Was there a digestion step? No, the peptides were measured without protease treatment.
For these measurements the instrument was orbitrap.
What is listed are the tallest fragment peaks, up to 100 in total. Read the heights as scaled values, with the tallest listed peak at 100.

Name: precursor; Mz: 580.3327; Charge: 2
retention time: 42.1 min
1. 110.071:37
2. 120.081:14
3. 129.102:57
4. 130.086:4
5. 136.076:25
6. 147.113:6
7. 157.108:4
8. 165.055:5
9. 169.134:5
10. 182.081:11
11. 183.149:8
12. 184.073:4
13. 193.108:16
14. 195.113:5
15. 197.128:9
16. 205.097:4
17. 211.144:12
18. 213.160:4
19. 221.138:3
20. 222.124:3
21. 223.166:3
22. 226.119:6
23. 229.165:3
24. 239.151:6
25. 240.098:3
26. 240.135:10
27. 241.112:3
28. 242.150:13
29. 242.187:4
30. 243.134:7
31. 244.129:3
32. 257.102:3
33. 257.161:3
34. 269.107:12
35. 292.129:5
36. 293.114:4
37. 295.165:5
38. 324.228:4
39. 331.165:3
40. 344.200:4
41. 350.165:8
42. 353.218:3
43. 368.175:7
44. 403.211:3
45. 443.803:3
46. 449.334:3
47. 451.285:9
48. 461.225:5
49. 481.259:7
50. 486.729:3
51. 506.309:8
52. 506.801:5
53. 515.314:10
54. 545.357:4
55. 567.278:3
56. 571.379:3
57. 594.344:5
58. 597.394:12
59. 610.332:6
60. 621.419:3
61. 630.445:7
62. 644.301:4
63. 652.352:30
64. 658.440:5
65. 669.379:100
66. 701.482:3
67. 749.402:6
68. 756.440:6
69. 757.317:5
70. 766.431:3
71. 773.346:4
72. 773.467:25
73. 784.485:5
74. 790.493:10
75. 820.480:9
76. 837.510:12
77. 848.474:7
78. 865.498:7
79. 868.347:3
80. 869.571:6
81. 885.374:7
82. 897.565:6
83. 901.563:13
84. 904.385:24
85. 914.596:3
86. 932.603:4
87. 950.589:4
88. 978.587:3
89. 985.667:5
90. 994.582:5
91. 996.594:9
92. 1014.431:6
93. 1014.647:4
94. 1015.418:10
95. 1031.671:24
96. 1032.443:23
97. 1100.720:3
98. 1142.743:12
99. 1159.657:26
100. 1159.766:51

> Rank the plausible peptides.
RQRIDPVLY
Confidence: near certain, 98%

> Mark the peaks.
182.081 y1 +Y
295.165 y2 +L
669.379 b5
766.431 b6 +P
865.498 b7 +V
978.587 b8 +L
652.352 b5-17
749.402 b6-17
848.474 b7-17
837.510 a7
950.589 a8
1159.657 precursor
136.076 imm(Y)